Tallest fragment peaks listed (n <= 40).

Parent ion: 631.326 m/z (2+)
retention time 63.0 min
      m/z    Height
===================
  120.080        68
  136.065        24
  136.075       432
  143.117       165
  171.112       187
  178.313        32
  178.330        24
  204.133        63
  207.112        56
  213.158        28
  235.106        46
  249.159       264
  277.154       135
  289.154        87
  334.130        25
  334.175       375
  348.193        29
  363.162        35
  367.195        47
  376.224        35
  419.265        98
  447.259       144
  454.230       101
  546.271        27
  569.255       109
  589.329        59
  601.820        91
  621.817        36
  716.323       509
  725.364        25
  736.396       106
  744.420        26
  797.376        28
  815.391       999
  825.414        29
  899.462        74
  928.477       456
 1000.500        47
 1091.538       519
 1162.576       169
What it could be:
1. VAYIVFDSYGK	99%
PTMs: none; Share of listed intensity explained: 88%; Bond coverage: 9 of 10; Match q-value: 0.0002; Neutral mass: 1260.637 Da; Stretches of unproven order: G10-K11
Fragment assignments: y2 (204.13), y3 (367.20), y4 (454.23), y5 (569.26), y6 (716.32), y7 (815.39), y8 (928.48), y9 (1091.54), y9²⁺ (546.27), y10 (1162.58), b2 (171.11), b3 (334.18), b4 (447.26), y7-H2O (797.38), a2 (143.12), a4 (419.27), int. AY-CO (207.11), int. IV (213.16), int. AY (235.11), int. YI-CO (249.16), int. YI (277.15), int. AYI (348.19), int. YIV (376.22), imm F (120.08), imm Y (136.08)

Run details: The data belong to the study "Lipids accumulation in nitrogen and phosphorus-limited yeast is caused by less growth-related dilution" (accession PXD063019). The study's record names Yarrowia lipolytica and Rhodotorula toruloides. Sample details: strain: IFO0880; material: cells; method: label-free data-dependent acquisition, Orbitrap Fusion Lumos. Enzymatic digestion was performed using trypsin. Precursor fragmentation: HCD.